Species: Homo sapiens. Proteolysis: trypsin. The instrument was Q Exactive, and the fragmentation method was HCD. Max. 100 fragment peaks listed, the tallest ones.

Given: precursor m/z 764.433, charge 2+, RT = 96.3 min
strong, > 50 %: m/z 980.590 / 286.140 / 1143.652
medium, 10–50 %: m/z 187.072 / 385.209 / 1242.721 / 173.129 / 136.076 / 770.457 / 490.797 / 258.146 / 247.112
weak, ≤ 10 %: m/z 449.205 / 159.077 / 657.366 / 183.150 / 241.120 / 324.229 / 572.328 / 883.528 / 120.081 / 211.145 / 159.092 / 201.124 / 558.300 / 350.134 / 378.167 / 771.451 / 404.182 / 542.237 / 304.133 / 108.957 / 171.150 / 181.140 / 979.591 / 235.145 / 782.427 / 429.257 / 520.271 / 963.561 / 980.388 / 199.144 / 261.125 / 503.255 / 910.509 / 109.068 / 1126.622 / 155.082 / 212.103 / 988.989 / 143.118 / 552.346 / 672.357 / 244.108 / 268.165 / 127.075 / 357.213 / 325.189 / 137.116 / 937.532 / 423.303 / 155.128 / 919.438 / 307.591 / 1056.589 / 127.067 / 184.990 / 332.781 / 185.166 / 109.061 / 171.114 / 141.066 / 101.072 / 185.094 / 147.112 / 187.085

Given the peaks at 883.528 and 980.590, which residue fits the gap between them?
They sit 97.062 apart, and that matches proline (P) (residue mass 97.053).

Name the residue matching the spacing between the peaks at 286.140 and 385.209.
Difference 99.069, in line with valine (V) (residue mass 99.068).

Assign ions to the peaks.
{"y8": 980.59, "b3": 286.14, "y9": 1143.65, "b2": 187.07, "b4": 385.21, "y10": 1242.72, "immonium Y": 136.08, "y6": 770.46, "y8++": 490.80, "a3": 258.15, "a2": 159.08, "y5": 657.37, "PI-CO internal": 183.15, "PIL internal": 324.23, "y9++": 572.33, "y7": 883.53, "immonium F": 120.08, "PI internal": 211.15, "y4": 558.30, "EFT internal": 378.17, "VV-CO internal": 171.15, "y1": 181.14, "y3": 429.26, "y8-NH3": 963.56, "VV internal": 199.14, "YP internal": 261.13, "y9-NH3": 1126.62, "AV-CO internal": 143.12, "a4": 357.21, "AV internal": 171.11}

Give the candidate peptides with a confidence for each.
DAVVYPILVEFTR(+6.02)
Certainty: 0.99

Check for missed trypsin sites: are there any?
None present.

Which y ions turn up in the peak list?
y1, y3, y4, y5, y6, y7, y8, y9 and y10.